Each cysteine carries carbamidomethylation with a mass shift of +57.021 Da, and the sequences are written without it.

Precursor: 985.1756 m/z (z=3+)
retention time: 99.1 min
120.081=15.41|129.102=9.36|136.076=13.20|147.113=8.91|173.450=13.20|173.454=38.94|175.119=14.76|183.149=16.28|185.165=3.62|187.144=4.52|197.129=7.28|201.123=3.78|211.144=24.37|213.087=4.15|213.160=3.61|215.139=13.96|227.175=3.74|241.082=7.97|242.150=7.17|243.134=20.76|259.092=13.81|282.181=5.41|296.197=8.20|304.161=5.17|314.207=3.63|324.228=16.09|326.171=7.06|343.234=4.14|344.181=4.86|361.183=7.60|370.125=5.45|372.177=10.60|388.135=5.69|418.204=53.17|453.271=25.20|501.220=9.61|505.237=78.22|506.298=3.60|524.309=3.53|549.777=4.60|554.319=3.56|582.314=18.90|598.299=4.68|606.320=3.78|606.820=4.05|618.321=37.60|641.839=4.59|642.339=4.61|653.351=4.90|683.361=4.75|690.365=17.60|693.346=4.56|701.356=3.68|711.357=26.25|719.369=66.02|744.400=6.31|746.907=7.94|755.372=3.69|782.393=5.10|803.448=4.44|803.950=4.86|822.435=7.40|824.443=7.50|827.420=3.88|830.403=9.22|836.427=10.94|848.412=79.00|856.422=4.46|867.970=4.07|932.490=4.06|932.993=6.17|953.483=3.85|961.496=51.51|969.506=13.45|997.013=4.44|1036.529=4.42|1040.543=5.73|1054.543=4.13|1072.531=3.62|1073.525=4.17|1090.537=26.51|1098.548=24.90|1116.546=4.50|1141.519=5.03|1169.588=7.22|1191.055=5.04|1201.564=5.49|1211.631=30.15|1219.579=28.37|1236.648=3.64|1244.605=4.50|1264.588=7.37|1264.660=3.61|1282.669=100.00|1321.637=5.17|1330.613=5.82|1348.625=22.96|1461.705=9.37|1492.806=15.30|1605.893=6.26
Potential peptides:
1. IETIVEHFELAPLLEEEIETLSGGER (99%)
Modified residues: none; Share of listed intensity explained: 82%; Bond coverage: 21 of 25; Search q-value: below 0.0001; Protein's organism: Sulfurospirillum multivorans; Order taken from the database: I1-E2, I4-H7
Fragment annotation: [(120.081, "imm F"), (175.119, "y1"), (183.149, "int. PL-CO"), (185.165, "int. IV-CO"), (201.123, "int. LS"), (211.144, "int. PL"), (213.160, "int. IV"), (215.139, "a2"), (227.175, "int. LL"), (241.082, "int. EE-H2O"), (243.134, "b2"), (259.092, "int. EE"), (282.181, "int. LAP"), (296.197, "int. TIV-H2O"), (304.161, "y2"), (314.207, "int. TIV"), (324.228, "int. PLL"), (326.171, "b3-H2O"), (344.181, "b3"), (361.183, "y3"), (370.125, "int. EEE-H2O"), (372.177, "int. LEE"), (388.135, "int. EEE"), (418.204, "y4"), (453.271, "int. PLLE"), (501.220, "int. LEEE"), (505.237, "y5"), (549.777, "b9++"), (582.314, "int. PLLEE"), (606.320, "b10++"), (606.820, "b10++ iso1"), (618.321, "y6"), (641.839, "b11++"), (642.339, "b11++ iso1"), (690.365, "b12++"), (701.356, "y7-H2O"), (711.357, "int. PLLEEE"), (719.369, "y7"), (746.907, "b13++"), (803.448, "b14++"), (803.950, "b14++ iso1"), (822.435, "b7"), (827.420, "y15-H2O++"), (830.403, "y8-H2O"), (836.427, "y15++"), (848.412, "y8"), (867.970, "b15++"), (932.490, "b16++"), (932.993, "b16++ iso1"), (961.496, "y9"), (969.506, "b8"), (997.013, "b17++"), (1072.531, "y10-H2O"), (1090.537, "y10"), (1098.548, "b9"), (1201.564, "y11-H2O"), (1211.631, "b10"), (1219.579, "y11"), (1264.660, "b11-H2O"), (1282.669, "b11"), (1330.613, "y12-H2O"), (1348.625, "y12"), (1461.705, "y13"), (1492.806, "b13"), (1605.893, "b14")]

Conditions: The study covers Sulfurospirillum multivorans and Sulfurospirillum cavolei NBRC 109482. Experimental condition: material: cells; extract: crude extract, short SDS gel cleanup. Digestion protease: trypsin. For these measurements the instrument was Orbitrap Fusion and fragmentation was done by HCD.